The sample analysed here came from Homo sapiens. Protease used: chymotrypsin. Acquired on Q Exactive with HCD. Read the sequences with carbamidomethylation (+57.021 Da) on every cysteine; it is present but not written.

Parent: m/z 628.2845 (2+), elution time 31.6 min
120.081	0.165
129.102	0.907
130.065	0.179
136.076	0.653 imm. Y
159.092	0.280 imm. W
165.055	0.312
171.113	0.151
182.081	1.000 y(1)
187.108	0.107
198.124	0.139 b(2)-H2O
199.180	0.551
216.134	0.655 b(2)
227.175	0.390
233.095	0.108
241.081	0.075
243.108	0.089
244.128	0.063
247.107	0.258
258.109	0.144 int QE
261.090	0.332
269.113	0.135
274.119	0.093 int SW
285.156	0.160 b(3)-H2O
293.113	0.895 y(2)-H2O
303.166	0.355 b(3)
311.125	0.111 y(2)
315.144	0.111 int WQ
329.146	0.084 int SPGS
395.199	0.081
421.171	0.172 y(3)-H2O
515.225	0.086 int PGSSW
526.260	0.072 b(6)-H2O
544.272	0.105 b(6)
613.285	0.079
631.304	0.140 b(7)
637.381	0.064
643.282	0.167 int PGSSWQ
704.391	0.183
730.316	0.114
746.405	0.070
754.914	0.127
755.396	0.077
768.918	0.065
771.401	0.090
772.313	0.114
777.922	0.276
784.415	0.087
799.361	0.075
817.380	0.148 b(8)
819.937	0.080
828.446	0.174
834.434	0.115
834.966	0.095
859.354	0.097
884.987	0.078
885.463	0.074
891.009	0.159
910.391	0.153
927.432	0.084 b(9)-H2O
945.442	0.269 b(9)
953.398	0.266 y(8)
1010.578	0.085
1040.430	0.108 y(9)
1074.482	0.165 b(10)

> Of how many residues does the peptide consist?
Residues: 11.

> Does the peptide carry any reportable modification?
None to report.

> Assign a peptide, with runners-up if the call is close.
SKSPGSSWQEY
Posterior probability: 99%

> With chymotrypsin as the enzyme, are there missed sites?
It contains 1, located after W8.

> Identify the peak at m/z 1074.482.
Ion: b(10). m/z: 1074.482. Corresponds to the first 10 residues (SKSPGSSWQE), charge 1+.

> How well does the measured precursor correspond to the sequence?
By calculation the m/z is 628.2831, which means an error of +2.2 ppm.

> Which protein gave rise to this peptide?
Protein PRRC2B (PRRC2B, Q5JSZ5), residues 1229 to 1239.